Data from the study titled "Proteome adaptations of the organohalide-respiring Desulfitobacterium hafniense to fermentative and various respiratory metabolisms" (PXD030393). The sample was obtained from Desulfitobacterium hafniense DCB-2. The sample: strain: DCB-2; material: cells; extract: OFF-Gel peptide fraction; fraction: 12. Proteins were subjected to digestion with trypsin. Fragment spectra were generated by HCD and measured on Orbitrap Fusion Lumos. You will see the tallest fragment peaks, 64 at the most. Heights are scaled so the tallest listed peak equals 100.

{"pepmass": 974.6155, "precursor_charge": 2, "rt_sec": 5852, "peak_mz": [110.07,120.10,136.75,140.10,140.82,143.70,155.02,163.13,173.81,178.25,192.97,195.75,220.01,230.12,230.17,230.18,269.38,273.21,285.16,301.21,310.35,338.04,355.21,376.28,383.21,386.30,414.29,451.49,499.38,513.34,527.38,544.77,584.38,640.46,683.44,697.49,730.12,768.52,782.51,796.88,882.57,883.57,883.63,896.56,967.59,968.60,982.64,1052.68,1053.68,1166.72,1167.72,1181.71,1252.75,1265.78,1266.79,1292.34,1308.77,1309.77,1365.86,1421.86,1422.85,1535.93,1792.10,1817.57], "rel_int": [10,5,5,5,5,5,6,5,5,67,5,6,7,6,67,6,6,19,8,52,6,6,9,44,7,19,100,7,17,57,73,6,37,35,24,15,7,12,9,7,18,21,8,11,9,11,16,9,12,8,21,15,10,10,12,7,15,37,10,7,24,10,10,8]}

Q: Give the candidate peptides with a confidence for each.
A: [TMT6plex]-ALIIGAGGVANVVAHK[TMT6plex] 0.99

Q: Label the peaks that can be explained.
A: 414.29 [b2+]; 527.38 [b3+]; 230.17 [intact tag]; 513.34 [y2+]; 301.21 [b1+]; 376.28 [y1+]; 584.38 [y3+]; 640.46 [b4+]; 683.44 [y4+]; 273.21 [a1+]; 386.30 [a2+]; 882.57 [b8+]; 499.38 [a3+]; 1308.77 [y12+]; 697.49 [b5+]; 1266.79 [b12+ 13C]; 1053.68 [b10+ 13C]; 768.52 [b6+]; 896.56 [y6+]; 968.60 [y7+ 13C]; 110.07 [immonium H]; 1265.78 [b12+]; 967.59 [y7+]; 1052.68 [b10+]; 782.51 [y5+]; 285.16 [internal VAN]; 1166.72 [b11+]; 1421.86 [y13+]

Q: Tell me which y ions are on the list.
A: y1, y2, y3, y4, y5, y6, y7, y12 and y13.

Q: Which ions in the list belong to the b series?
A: b1, b2, b3, b4, b5, b6, b8, b10, b11 and b12.